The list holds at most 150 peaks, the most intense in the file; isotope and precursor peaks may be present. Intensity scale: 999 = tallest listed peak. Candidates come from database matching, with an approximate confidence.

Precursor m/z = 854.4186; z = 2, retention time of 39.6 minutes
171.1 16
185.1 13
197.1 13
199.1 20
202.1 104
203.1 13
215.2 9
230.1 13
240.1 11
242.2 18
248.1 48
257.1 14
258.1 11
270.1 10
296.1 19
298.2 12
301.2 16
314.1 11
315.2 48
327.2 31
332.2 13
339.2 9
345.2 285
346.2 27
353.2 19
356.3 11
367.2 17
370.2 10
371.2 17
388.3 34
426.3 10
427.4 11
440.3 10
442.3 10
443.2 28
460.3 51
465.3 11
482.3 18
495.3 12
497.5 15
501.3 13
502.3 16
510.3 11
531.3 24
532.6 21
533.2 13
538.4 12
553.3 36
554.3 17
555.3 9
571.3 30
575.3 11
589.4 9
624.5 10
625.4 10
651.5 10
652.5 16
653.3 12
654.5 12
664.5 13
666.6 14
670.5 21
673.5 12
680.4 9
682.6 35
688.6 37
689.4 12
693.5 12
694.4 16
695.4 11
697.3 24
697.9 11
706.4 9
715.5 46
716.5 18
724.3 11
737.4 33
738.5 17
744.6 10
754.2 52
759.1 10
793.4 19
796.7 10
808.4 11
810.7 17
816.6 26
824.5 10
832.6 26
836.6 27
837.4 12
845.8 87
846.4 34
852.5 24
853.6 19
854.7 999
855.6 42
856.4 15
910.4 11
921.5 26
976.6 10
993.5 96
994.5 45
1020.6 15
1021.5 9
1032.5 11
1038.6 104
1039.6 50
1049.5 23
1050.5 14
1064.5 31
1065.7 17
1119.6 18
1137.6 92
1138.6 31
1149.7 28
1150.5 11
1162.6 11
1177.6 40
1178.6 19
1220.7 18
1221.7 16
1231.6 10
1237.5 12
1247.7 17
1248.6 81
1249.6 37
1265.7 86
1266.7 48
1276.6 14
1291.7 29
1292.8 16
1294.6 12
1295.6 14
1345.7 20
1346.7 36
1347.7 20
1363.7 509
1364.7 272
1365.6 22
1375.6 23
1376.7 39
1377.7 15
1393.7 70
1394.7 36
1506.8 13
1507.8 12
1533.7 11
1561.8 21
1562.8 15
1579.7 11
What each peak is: 248.1: y_2, 345.2: y_3, 460.3: y_4, 531.3: y_5, 715.5: y_7, 1038.6: y_9, 1137.6: y_10, 1265.7: y_11, 1393.7: y_12, 1506.8: y_13, 754.2: y_13++, 202.1: b_2, 315.2: b_3, 571.3: b_5, 670.5: b_6, 993.5: b_8, 1064.5: b_9, 1177.6: b_10, 1248.6: b_11, 1363.7: b_12, 1561.8: b_14, 327.2: y_3-H2O, 442.3: y_4-H2O, 1020.6: y_9-H2O, 1119.6: y_10-H2O, 1247.7: y_11-H2O, 1376.7: y_12-NH3, 185.1: b_2-NH3, 298.2: b_3-NH3, 426.3: b_4-NH3, 553.3: b_5-H2O, 652.5: b_6-H2O, 1231.6: b_11-NH3, 1345.7: b_12-H2O, 1346.7: b_12-NH3, 1220.7: a_11, 845.8: precursor-H2O++, 716.5: y_7 13C, 994.5: b_8 13C, 1039.6: y_9 13C, 1065.7: b_9 13C, 1138.6: y_10 13C, 1178.6: b_10 13C, 1249.6: b_11 13C, 1266.7: y_11 13C, 1347.7: b_12-NH3 13C, 1364.7: b_12 13C, 1377.7: y_12-NH3 13C, 1394.7: y_12 13C, 1507.8: y_13 13C, 1562.8: b_14 13C
Sequence: SNIQQVWDAIADPTK and a sodium ion in place of a proton (+21.982 Da), position not fixed by the fragments
Match probability: 0.90
Next best: none

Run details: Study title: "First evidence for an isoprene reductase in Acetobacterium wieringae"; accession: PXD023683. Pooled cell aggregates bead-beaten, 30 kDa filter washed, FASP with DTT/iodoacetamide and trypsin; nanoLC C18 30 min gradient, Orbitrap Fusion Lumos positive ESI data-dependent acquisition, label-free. Sample conditions: organism: enrichment culture (Acetobacterium wieringae and Comamonas sp.); material: cells; medium: H2/bicarbonate minimal medium; treatment: no isoprene; time: 10 days. The sample was digested using trypsin. MS2 spectra: HCD, acquired on Orbitrap Fusion Lumos. Expect fragment mass errors of up to 0.5 m/z.